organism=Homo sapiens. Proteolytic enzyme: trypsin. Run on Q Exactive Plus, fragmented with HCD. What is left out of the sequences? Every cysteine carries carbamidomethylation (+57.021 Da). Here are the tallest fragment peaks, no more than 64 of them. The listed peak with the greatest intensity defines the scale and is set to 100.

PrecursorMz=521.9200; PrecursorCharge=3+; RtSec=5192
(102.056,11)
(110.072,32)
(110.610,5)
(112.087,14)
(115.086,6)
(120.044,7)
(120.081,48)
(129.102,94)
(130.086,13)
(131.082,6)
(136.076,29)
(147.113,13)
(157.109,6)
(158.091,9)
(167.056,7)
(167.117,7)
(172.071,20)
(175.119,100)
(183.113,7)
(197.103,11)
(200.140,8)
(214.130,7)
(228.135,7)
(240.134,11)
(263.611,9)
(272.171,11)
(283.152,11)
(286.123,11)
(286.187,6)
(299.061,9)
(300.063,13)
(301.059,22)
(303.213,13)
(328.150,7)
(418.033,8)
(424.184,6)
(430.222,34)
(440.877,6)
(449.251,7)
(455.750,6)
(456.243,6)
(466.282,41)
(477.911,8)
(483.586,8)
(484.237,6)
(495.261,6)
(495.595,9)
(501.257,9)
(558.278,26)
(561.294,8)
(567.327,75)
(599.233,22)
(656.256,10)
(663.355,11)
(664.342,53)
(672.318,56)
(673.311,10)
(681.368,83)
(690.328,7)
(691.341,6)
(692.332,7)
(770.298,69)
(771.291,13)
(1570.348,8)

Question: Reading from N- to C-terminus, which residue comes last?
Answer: R (arginine).

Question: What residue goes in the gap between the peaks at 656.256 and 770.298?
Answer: For a gap of 114.042, the match is asparagine (N), with residue mass 114.043.

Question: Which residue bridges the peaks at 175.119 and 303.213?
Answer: For a gap of 128.094, the match is lysine (K), with residue mass 128.095.

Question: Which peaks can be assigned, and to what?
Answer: {"175.119": "y1 +R", "303.213": "y2 +K", "466.282": "y3 +Y", "567.327": "y4 +T", "681.368": "y5 +N", "214.130": "b2 +GR", "599.233": "b5 +S(ph)FA", "656.256": "b6 +G", "770.298": "b7 +N", "157.109": "y1-H2O", "158.091": "y1-NH3", "286.187": "y2-NH3", "449.251": "y3-NH3", "663.355": "y5-H2O", "664.342": "y5-NH3", "197.103": "b2-NH3", "283.152": "b3-H3PO4", "430.222": "b4-H3PO4", "501.257": "b5-H3PO4", "558.278": "b6-H3PO4", "672.318": "b7-H3PO4", "172.071": "int GN", "200.140": "int NL-CO", "228.135": "int NL", "112.087": "immonium R-NH3", "120.081": "immonium F", "136.076": "immonium Y"}

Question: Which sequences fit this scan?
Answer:
- GRS(ph)FAGNLNTYKR: 99%

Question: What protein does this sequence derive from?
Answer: ATP-dependent 6-phosphofructokinase, platelet type (PFKP, Q01813), residues 384 to 396.

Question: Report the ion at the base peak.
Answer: At m/z 175.119 the ion is y1, which denotes the last residue (R), charge 1+.

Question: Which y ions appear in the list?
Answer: y1, y2, y3, y4 and y5.